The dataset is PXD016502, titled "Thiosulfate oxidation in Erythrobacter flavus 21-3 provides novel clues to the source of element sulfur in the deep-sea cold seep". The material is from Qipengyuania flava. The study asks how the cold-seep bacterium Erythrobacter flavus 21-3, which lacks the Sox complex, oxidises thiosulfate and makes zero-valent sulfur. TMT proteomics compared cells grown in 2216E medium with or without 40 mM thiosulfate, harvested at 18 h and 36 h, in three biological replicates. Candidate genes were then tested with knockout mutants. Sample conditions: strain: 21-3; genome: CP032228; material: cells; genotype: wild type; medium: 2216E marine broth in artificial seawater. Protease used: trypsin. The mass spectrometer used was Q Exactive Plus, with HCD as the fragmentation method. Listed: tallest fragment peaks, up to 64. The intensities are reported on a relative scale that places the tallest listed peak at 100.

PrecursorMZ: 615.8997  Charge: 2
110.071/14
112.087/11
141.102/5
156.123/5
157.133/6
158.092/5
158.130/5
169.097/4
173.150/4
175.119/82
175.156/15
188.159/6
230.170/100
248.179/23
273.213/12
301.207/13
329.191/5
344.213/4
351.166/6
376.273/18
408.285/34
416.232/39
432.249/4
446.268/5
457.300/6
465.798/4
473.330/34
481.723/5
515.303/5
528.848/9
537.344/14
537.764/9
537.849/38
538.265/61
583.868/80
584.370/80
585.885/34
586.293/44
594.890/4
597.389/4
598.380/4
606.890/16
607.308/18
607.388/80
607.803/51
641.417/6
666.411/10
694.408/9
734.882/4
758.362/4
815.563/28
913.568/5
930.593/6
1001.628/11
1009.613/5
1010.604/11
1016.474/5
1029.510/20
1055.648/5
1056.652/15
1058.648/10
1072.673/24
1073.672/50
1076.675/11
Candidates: {"[TMT6plex]-ADVAIK[TMT6plex]R": "75%"}
Observed mass: 1229.785 Da
Annotation:
175.12,y1
815.56,y5
408.29,y5²⁺
930.59,y6
465.80,y6²⁺
301.21,b1
416.23,b2
515.30,b3
528.85,b6²⁺
158.09,y1-NH3
913.57,y6-NH3
273.21,a1
606.89,prec-H2O²⁺
607.39,prec-NH3²⁺
112.09,Imm-R-NH3
230.17,intact tag